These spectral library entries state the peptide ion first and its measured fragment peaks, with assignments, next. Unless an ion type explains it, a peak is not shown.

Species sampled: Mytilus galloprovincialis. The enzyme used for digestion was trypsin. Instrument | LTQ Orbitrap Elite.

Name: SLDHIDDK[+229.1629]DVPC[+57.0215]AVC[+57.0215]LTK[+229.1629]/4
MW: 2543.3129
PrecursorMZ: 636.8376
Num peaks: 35
110.071 37 Imm-H
133.043 26 Imm-C(cam)
173.129 20 a(2)
201.124 6 b(2)
223.156 7 internal HI-CO
225.099 10 internal DH-CO
230.096 19 internal PC[+57.0215]-CO
230.170 30 intact tag
246.127 25 internal C[+57.0215]L-CO
251.151 4 internal HI
253.093 16 internal DH
258.091 14 internal PC[+57.0215]
274.122 4 internal C[+57.0215]L
329.128 12 internal PC[+57.0215]A
366.177 8 internal LDH
376.276 43 y(1)
425.214 20 a(4)
428.196 4 internal VPC[+57.0215]A
453.210 40 b(4)
473.292 9 internal DK[+229.1629]
477.323 100 y(2)
538.297 8 a(5)
566.292 15 b(5)
572.362 5 internal K[+229.1629]DV
588.321 12 internal DDK[+229.1629]
590.408 45 y(3)
684.354 8 b(10)^2+
703.347 37 internal DDK[+229.1629]D
732.431 4 y(4)-H2O
750.439 76 y(4)
796.350 6 b(7)
849.505 7 y(5)
1268.636 46 b(9)
1339.709 4 a(10)
1367.700 11 b(10)
Assignment confidence: 0.99